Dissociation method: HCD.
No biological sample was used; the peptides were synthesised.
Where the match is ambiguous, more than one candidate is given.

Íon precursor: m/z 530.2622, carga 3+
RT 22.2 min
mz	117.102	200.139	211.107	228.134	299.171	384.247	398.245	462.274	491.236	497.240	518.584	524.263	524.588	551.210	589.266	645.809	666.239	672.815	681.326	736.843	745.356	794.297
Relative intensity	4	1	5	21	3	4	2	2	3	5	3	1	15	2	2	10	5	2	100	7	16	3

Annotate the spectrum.
681.326: y11^2; 228.134: b2; 745.356: y12^2; 524.588: parent-NH3^3; 645.809: y10^2; 736.843: y12-NH3^2; 211.107: b2-NH3; 666.239: y5; 497.240: y12^3; 794.297: y6; 299.171: b3; 589.266: y9^2; 398.245: b7^2; 672.815: y11-NH3^2; 462.274: b8^2; 551.210: y4; 200.139: a2; 524.263: parent-H2O^3

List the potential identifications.
VQALRNIQDEC(cam)DK, 99%